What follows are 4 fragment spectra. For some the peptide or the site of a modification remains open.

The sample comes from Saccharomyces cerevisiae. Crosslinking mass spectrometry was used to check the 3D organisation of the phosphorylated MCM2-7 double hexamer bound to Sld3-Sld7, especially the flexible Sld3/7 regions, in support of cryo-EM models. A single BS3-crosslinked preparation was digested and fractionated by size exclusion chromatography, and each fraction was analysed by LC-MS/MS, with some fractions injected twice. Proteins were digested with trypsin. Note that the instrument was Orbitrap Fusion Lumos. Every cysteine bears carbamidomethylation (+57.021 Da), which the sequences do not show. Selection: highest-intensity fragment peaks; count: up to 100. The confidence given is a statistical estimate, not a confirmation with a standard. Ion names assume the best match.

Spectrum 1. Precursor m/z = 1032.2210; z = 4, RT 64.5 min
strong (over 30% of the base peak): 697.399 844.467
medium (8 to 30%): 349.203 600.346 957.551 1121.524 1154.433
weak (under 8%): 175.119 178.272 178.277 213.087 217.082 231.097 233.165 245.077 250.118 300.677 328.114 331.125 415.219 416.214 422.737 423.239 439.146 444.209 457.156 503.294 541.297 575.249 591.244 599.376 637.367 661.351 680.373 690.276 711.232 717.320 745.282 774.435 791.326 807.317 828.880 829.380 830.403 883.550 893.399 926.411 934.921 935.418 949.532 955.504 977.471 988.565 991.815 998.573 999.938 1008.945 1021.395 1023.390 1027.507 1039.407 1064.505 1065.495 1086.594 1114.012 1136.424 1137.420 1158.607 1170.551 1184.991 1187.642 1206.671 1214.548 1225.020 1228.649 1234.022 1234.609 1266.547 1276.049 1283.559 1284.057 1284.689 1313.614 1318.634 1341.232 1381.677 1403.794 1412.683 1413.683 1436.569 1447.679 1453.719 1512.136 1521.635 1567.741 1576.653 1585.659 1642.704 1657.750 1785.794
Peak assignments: 175.119 (y1), 503.294 (y4), 600.346 (y5), 300.677 (y5++), 697.399 (y6), 349.203 (y6++), 844.467 (y7), 422.737 (y7++), 957.551 (y8), 1086.594 (y9), 1187.642 (y10), 217.082 (b2), 331.125 (b3), 444.209 (b4), 575.249 (b5), 690.276 (b6), 791.326 (b7), 1039.407 (b9), 1154.433 (b10), 1234.022 (b22++), 1283.559 (b23++), 680.373 (y6-NH3), 1021.395 (b9-H2O), 1136.424 (b10-H2O), 1225.020 (b22-H2O++), 1512.136 (b27-NH3++), 1576.653 (b28-NH3++), 416.214 (a4), 213.087 (internal DP), 231.097 (internal ET), 245.077 (internal ED), 1137.420 (b10-H2O isotope)
ID: SENLMDTTM[Oxidation]DPPSSM[Oxidation]NDALREVVEDETELFPPNLTR (moderate); or SENLM[Oxidation]DTTMDPPSSM[Oxidation]NDALREVVEDETELFPPNLTR (very weak)
Too few site-determining ions to place the modification firmly.

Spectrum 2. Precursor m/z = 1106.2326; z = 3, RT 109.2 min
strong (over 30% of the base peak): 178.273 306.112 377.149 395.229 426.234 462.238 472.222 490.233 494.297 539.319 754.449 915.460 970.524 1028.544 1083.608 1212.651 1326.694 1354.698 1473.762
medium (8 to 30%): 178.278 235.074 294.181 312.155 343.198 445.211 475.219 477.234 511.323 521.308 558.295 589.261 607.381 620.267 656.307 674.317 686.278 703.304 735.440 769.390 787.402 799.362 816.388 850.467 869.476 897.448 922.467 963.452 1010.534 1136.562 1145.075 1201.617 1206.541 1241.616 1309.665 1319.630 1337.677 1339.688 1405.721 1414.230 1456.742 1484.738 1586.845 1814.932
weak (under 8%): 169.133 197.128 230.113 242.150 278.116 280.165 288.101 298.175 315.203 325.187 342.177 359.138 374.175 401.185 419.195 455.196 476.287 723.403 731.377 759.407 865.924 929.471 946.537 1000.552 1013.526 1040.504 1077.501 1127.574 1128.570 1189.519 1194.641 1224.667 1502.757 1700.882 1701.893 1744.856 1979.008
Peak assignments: 294.181 (y2), 395.229 (y3), 494.297 (y4), 607.381 (y5), 754.449 (y6), 869.476 (y7), 970.524 (y8), 1083.608 (y9), 1212.651 (y10), 1326.694 (y11), 1473.762 (y12), 1586.845 (y13), 1700.882 (y14), 1814.932 (y15), 1145.075 (y19++), 1201.617 (y20++), 1414.230 (y24++), 235.074 (b2), 306.112 (b3), 377.149 (b4), 490.233 (b5), 674.317 (b7), 787.402 (b8), 915.460 (b9), 1028.544 (b10), 1224.667 (b12), 1339.688 (b13), 1502.757 (b14), 476.287 (y4-H2O), 426.234 (y7-H2O++), 1194.641 (y10-H2O), 1309.665 (y11-NH3), 1456.742 (y12-NH3), 1136.562 (y19-NH3++), 1405.721 (y24-NH3++), 288.101 (b3-H2O), 359.138 (b4-H2O), 472.222 (b5-H2O), 656.307 (b7-H2O), 723.403 (b8-CH4SO), 769.390 (b8-H2O), 897.448 (b9-H2O), 1010.534 (b10-H2O), 1484.738 (b14-H2O), 278.116 (a3), 462.238 (a5), 759.407 (a8), 1000.552 (a10), 169.133 (internal PV-CO), 197.128 (internal PV), 230.113 (internal SAA), 242.150 (internal IQ), 280.165 (internal LPS-H2O), 298.175 (internal LPS), 312.155 (internal PVD), 342.177 (internal NNL), 343.198 (internal SAAL), 475.219 (internal PVDY), 477.234 (internal ITDF), 539.319 (internal PSIQL), 589.261 (internal PVDYN), 703.304 (internal PVDYNN), 1701.893 (y14 isotope)
ID: M[Oxidation]SAALPSIQLPVDYNNLFNEITDFLVTFK (very strong)
Modifications: oxidation on M1
Monoisotopic mass: 3315.6737 Da
Stretches of unproven order: M1-S2, P6-S7, P11-V12, F28-K29

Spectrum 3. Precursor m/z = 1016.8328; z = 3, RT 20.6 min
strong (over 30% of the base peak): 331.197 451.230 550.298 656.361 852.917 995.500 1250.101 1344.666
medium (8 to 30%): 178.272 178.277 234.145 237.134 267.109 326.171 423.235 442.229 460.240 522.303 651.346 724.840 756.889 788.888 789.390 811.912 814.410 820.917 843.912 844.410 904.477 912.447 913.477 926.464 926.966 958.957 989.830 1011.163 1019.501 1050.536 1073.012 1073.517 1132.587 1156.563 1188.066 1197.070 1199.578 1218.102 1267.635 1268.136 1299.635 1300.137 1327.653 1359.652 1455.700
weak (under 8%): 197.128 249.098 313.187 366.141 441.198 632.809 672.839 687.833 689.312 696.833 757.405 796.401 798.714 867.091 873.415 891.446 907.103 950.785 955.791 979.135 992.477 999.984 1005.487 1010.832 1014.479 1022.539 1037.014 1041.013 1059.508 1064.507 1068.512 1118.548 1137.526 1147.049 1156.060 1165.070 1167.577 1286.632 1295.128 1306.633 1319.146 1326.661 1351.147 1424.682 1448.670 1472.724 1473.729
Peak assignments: 234.145 (y2), 331.197 (y3), 460.240 (y4), 656.361 (y6), 757.405 (y7), 904.477 (y8), 1019.501 (y9), 1132.587 (y10), 1344.666 (y12), 672.839 (y12++), 1472.724 (y13), 926.464 (y16++), 999.984 (y17++), 1068.512 (y18++), 1199.578 (y20++), 1250.101 (y21++), 1299.635 (y22++), 912.447 (y23+++), 979.135 (y25+++), 451.230 (b4), 550.298 (b5), 651.346 (b6), 814.410 (b7), 913.477 (b8), 1050.536 (b9), 1448.670 (b12), 724.840 (b12++), 788.888 (b13++), 852.917 (b14++), 958.957 (b16++), 1073.012 (b18++), 1197.070 (b20++), 1295.128 (b22++), 1359.652 (b23++), 313.187 (y3-H2O), 442.229 (y4-H2O), 1326.661 (y12-H2O), 1455.700 (y13-NH3), 1059.508 (y18-H2O++), 1167.577 (y20-CH4SO++), 1218.102 (y21-CH4SO++), 1267.635 (y22-CH4SO++), 796.401 (b7-H2O), 843.912 (b14-H2O++), 844.410 (b14-NH3++), 1064.507 (b18-NH3++), 1188.066 (b20-H2O++), 1351.147 (b23-NH3++), 423.235 (a4), 522.303 (a5), 1022.539 (a9), 995.500 (p-CH4SO+++), 1010.832 (p-H2O+++), 1011.163 (p-NH3+++), 197.128 (internal PV), 237.134 (internal HV), 249.098 (internal EH-H2O), 267.109 (internal EH), 326.171 (internal PDL), 441.198 (internal PDLD), 689.312 (internal PDLDFT), 789.390 (b13++ isotope), 926.966 (y16++ isotope), 1073.517 (b18++ isotope), 1268.136 (y22-CH4SO++ isotope), 1300.137 (y22++ isotope), 1473.729 (y13 isotope)
ID: LAEHVTYVHM[Oxidation]HNKQPDLDFTPVEPSK (very strong)
Modifications: oxidation on M10
Monoisotopic mass: 3047.4811 Da
Stretches of unproven order: A2-E3, H11-N12, P15-D16, P21-V22, S25-K26

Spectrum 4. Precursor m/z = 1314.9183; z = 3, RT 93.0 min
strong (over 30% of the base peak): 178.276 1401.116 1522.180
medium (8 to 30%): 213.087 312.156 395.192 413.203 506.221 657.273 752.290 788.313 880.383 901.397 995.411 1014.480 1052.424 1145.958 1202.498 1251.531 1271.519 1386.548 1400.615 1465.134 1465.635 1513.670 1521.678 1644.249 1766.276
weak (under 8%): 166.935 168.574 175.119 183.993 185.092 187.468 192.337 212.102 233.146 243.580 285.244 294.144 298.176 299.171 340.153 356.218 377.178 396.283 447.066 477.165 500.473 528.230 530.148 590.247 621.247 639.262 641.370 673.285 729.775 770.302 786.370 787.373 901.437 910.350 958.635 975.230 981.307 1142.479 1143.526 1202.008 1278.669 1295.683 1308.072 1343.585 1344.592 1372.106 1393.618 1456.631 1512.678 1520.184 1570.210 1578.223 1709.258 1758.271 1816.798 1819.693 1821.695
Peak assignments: 175.119 (y1), 377.178 (y3), 506.221 (y4), 621.247 (y5), 752.290 (y6), 880.383 (y7), 995.411 (y8), 1142.479 (y9), 1271.519 (y10), 1386.548 (y11), 1819.693 (y14), 910.350 (y14++), 1052.424 (y17++), 1202.008 (y20++), 1251.531 (y21++), 1308.072 (y22++), 1343.585 (y23++), 1372.106 (y24++), 1400.615 (y25++), 1465.134 (y26++), 1521.678 (y27++), 1578.223 (y28++), 213.087 (b2), 312.156 (b3), 413.203 (b4), 528.230 (b5), 657.273 (b6), 788.313 (b7), 901.397 (b8), 1014.480 (b9), 1143.526 (b10), 1456.631 (y26-NH3++), 1512.678 (y27-H2O++), 294.144 (b3-H2O), 395.192 (b4-H2O), 639.262 (b6-H2O), 770.302 (b7-H2O), 185.092 (a2), 298.176 (internal PVT), 299.171 (internal GGAL), 356.218 (internal ILE), 477.165 (internal TDEM), 673.285 (internal PVTDEM), 1401.116 (y25++ isotope), 1465.635 (y26++ isotope)
ID: DPVTDEMILEGGALVLADNGICCIDEFDKMDESDR (very strong)
Modifications: only the fixed ones
Monoisotopic mass: 3941.7315 Da
Stretches of unproven order: D1-P2, L16-D18, N19-I21, C22-I24, S33-D34